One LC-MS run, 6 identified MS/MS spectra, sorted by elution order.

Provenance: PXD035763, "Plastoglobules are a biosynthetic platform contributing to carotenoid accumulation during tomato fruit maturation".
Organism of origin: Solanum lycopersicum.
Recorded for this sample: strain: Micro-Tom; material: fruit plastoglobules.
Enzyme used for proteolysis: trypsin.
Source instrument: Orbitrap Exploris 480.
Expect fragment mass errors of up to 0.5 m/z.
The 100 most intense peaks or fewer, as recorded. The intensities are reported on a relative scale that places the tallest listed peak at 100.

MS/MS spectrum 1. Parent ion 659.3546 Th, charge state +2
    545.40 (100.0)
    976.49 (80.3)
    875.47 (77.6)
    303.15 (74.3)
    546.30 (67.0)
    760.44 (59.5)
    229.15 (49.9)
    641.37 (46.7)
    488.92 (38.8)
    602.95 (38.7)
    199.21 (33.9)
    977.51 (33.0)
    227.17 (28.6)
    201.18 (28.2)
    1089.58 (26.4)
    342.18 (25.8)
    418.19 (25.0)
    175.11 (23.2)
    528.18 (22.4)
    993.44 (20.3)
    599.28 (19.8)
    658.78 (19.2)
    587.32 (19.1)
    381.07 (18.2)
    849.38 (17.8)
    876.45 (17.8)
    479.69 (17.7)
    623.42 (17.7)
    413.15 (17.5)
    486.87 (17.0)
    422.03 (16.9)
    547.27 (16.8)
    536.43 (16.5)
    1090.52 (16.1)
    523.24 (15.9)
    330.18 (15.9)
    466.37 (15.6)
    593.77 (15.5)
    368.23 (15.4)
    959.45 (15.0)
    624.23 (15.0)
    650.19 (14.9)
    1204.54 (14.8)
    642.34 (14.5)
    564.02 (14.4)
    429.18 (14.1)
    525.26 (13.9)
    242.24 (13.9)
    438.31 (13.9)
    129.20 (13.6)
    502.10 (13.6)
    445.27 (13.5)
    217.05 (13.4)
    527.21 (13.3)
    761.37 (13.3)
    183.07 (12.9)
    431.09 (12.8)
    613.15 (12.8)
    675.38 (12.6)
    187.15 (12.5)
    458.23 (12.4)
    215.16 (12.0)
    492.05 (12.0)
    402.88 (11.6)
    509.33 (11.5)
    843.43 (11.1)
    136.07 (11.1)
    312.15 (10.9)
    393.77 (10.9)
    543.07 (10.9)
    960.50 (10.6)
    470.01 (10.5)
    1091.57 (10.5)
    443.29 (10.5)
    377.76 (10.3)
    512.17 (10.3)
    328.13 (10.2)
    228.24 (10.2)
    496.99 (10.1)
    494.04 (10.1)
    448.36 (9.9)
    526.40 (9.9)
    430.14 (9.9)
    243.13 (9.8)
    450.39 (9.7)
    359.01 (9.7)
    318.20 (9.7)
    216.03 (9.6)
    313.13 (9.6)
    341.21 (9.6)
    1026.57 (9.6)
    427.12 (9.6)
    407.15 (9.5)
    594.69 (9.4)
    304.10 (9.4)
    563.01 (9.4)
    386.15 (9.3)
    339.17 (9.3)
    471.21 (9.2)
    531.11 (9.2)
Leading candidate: LDLTDTIKDGAR [0.99]
Fragment annotation: y1 175.11; a2 201.18; b2 229.15; y3 303.15; b3 342.18; y4 418.19; y8++ 438.31; b4 443.29; y9++ 488.92; y10++ 545.40; y5 546.30; y5 M+1 547.27; y11++ 602.95; b6-H2O or y6-H2O 641.37; y7 760.44; y7 M+1 761.37; y8 875.47; y8 M+1 876.45; y9-NH3 959.45; y9-NH3 M+1 960.50; y9 976.49; y9 M+1 977.51; y10 1089.58; y10 M+1 1090.52; y11 1204.54

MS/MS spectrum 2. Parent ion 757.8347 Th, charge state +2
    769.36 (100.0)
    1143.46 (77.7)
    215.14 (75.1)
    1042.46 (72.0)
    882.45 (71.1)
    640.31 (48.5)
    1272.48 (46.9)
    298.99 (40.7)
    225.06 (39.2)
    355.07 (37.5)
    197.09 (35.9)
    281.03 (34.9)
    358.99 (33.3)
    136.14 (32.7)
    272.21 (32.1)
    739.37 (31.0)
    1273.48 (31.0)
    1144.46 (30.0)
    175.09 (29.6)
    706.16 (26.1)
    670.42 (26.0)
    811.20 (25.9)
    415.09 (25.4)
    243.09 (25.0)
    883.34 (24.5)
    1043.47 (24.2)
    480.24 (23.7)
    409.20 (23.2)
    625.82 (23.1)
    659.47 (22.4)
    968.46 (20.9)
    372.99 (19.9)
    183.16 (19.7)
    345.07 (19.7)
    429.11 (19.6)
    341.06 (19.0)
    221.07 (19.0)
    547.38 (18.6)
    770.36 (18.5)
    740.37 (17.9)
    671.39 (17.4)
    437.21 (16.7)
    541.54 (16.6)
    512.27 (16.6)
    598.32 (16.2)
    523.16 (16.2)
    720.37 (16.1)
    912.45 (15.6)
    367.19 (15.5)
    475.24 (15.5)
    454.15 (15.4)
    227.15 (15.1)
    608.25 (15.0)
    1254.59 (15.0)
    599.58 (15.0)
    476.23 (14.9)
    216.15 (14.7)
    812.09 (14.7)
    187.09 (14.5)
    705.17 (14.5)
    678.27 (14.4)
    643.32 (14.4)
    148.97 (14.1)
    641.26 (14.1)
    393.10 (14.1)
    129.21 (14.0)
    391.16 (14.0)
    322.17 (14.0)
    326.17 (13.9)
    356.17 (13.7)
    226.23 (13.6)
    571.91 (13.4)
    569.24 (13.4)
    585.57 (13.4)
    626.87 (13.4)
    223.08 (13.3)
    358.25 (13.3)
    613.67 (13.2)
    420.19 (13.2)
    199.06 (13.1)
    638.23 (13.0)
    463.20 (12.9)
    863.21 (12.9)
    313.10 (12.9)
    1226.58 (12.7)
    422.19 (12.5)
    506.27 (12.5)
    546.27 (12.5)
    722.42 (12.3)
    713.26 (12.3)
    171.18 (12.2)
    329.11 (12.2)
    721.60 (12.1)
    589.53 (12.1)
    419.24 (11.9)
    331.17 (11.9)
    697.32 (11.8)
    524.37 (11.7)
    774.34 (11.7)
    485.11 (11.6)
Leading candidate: EIETC[Carbamidomethyl]IEC[Carbamidomethyl]SAFR [0.99]
Fragment annotation: y1 175.09; a2 215.14; b2-H2O 225.06; b2 243.09; y2 322.17; y3 393.10; y4-NH3 463.20; y4 480.24; y5 640.31; y5 M+1 641.26; y6 769.36; y6 M+1 770.36; y7 882.45; y7 M+1 883.34; y8 1042.46; y8 M+1 1043.47; y9 1143.46; y9 M+1 1144.46; y10 1272.48; y10 M+1 1273.48

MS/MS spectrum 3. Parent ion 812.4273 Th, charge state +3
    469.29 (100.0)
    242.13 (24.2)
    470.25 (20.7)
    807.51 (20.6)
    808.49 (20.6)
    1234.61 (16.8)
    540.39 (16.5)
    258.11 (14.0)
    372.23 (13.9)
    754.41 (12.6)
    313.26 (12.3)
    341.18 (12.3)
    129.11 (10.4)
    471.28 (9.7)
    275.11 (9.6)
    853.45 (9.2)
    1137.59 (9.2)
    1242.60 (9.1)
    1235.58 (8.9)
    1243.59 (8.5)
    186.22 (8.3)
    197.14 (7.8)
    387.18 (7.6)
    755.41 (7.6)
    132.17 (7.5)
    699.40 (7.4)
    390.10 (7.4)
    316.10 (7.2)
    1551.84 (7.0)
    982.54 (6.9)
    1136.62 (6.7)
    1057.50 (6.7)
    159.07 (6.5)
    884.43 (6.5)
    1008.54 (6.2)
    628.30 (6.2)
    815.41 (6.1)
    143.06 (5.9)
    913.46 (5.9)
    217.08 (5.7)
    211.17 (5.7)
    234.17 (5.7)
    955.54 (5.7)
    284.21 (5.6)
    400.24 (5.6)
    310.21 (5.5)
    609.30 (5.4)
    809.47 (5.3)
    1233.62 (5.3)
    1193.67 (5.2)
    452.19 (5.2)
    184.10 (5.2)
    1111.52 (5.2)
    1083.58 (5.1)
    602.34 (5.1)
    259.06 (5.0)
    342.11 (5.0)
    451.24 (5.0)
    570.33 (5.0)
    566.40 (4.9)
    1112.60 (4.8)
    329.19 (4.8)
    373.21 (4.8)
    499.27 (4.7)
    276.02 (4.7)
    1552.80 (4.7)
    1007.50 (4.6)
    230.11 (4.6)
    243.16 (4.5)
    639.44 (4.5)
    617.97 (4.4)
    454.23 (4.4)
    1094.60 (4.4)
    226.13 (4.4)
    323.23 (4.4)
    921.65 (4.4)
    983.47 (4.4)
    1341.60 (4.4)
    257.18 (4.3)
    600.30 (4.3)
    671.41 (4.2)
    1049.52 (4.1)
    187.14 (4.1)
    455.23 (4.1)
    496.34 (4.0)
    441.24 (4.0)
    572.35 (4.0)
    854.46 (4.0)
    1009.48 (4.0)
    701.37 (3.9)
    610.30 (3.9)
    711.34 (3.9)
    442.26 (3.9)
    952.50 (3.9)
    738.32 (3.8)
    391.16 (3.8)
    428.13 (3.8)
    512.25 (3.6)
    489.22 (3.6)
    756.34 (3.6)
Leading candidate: AAVAWEAGKPLVMEEVDVAPPQK [0.99]
Fragment annotation: y1-H2O 129.11; b2 143.06; immonium W 159.07; b3 242.13; y2-H2O 257.18; y2-NH3 258.11; y2 275.11; b4 313.26; y3 372.23; y3 M+1 373.21; y4-H2O 451.24; y4 469.29; y4 M+1 470.25; b5 499.27; y5 540.39; b6 628.30; y6 639.44; b7 699.40; b8-H2O 738.32; y7 754.41; y7 M+1 755.41; y8 853.45; y8 M+1 854.46; b9 884.43; y9 982.54; y9 M+1 983.47; b11 1094.60; y10 1111.52; b12 1193.67; y11 1242.60; y11 M+1 1243.59; y12 1341.60; y14 1551.84; y14 M+1 1552.80

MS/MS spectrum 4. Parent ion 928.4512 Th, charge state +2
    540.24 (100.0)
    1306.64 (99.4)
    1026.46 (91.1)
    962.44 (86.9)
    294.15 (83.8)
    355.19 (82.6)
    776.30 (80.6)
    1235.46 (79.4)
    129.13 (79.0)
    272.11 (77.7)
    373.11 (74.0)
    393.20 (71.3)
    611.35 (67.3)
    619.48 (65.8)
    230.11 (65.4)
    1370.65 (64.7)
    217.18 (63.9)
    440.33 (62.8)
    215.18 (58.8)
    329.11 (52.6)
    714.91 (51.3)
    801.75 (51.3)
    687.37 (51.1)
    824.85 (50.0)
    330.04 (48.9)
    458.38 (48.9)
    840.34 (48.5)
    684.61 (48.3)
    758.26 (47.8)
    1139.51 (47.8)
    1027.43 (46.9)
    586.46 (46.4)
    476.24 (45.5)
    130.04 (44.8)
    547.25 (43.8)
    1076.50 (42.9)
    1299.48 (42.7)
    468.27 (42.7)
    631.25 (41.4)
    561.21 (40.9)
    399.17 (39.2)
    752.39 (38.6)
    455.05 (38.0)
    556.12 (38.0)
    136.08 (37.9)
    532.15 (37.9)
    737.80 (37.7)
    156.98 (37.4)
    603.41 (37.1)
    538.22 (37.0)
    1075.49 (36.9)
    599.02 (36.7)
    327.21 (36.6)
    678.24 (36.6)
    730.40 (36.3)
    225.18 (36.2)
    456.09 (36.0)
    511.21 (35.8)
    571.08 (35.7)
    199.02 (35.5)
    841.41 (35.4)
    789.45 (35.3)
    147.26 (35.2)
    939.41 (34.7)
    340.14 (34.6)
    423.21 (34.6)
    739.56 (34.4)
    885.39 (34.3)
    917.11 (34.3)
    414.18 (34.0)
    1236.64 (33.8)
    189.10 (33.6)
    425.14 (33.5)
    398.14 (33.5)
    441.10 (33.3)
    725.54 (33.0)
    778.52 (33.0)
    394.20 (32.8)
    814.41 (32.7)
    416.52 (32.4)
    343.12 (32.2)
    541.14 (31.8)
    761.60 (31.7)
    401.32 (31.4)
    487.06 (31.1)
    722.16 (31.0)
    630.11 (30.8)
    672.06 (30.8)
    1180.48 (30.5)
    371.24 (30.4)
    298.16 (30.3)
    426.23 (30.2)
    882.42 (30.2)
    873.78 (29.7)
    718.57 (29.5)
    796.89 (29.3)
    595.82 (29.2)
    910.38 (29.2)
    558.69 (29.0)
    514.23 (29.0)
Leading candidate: GVDTIAC[Carbamidomethyl]ISVNDAFVM[Oxidation]K [0.99]
Fragment annotation: a2 or y1-H2O 129.13; b3 272.11; y2 294.15; b4-H2O 355.19; b4 373.11; y3 393.20; b5-H2O 468.27; y9++ 514.23; y4 540.24; y4 M+1 541.14; y5 611.35; y7 840.34; y8 939.41; y9 1026.46; y9 M+1 1027.43; y10 1139.51; y11 1299.48; y12 1370.65

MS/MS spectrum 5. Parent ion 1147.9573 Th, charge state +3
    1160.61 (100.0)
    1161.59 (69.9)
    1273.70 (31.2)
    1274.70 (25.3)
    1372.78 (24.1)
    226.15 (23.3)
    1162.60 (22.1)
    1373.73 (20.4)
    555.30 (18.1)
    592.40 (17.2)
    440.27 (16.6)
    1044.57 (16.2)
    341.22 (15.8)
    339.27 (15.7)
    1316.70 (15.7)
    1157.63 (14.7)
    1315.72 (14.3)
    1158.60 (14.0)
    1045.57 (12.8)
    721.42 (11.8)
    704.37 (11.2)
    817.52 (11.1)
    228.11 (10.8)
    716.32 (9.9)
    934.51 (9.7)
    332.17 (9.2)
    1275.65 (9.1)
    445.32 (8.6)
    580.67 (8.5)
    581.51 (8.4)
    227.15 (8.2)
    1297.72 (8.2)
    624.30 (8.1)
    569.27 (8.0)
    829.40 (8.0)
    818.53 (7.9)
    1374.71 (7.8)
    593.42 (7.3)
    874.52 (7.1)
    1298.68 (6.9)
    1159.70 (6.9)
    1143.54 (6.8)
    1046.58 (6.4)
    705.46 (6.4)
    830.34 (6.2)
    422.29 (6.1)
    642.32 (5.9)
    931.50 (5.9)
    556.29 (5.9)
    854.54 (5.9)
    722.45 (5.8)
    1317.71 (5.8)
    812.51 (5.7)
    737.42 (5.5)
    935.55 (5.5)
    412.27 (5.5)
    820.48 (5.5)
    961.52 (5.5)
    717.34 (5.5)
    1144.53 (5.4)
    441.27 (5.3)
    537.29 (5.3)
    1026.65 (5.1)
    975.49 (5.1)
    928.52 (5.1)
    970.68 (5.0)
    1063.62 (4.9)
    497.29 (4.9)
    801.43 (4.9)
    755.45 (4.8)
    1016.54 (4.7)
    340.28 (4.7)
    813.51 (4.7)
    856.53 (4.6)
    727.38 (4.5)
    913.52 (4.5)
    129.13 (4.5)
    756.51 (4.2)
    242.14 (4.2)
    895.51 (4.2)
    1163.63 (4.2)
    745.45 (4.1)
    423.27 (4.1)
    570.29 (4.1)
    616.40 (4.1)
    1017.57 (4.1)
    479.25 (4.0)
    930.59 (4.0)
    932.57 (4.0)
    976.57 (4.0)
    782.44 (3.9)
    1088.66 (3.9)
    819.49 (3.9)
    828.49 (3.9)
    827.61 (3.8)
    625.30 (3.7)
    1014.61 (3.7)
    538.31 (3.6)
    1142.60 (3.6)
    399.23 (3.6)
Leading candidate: VQIKFEEGIIGTPQLTDSIVLPENVEFLGQK [0.99]
Fragment annotation: y1-H2O 129.13; b2 228.11; y3 332.17; b3 341.22; y4 445.32; y5 592.40; y5 M+1 593.42; b5 616.40; y6-NH3 704.37; y6-NH3 M+1 705.46; y6 721.42; y6 M+1 722.45; b6-H2O 727.38; b6 745.45; y7 820.48; b15++ 827.61; b7-H2O 856.53; b7 874.52; b8-H2O 913.52; b8 931.50; b8 M+1 932.57; y8 934.51; b9 1044.57; y9 1063.62; y10-H2O 1142.60; b10 1157.63; y10 1160.61; y10 M+1 1161.59; y11 1273.70; y11 M+1 1274.70; b12-H2O 1297.72; b12 1315.72; y12 1372.78; y12 M+1 1373.73

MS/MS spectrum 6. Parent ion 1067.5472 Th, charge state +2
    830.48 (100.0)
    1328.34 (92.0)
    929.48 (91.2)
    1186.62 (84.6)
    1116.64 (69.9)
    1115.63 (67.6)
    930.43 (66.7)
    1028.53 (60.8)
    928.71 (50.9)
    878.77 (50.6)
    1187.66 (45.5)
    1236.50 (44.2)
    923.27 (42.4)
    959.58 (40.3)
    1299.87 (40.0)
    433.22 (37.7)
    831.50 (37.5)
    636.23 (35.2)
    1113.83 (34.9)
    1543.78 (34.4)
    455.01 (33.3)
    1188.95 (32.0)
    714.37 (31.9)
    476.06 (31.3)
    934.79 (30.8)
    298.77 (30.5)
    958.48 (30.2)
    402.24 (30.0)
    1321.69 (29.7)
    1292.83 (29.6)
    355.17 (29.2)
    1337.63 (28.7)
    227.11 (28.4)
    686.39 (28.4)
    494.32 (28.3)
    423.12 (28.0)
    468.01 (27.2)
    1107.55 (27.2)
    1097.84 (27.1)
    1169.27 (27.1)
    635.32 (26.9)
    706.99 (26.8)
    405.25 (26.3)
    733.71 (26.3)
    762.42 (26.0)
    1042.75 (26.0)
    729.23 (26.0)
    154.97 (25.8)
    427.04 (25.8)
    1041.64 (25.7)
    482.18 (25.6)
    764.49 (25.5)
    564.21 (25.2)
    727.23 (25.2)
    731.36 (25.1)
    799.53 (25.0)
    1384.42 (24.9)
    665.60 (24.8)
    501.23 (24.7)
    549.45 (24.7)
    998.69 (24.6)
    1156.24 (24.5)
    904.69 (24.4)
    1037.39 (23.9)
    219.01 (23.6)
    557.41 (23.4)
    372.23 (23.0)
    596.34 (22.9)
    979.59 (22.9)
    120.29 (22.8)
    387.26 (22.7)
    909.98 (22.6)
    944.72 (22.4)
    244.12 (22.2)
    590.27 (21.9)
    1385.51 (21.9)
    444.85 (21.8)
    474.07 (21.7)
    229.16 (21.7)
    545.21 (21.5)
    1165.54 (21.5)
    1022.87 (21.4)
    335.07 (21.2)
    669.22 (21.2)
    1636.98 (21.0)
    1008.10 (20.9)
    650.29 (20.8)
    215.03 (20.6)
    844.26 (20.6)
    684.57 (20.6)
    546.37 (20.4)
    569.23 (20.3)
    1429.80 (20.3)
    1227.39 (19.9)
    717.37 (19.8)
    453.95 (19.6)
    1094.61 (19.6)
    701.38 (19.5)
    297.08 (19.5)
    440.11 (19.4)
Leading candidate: GADAYIDELASVVPIGSGMIR [0.99]
Fragment annotation: b3 244.12; b4-H2O 297.08; y4 476.06; y5-H2O 545.21; y8 830.48; y8 M+1 831.50; y9 929.48; y9 M+1 930.43; y10 1028.53; y11 1115.63; y12 1186.62; y12 M+1 1187.66; y13 1299.87; y15 1543.78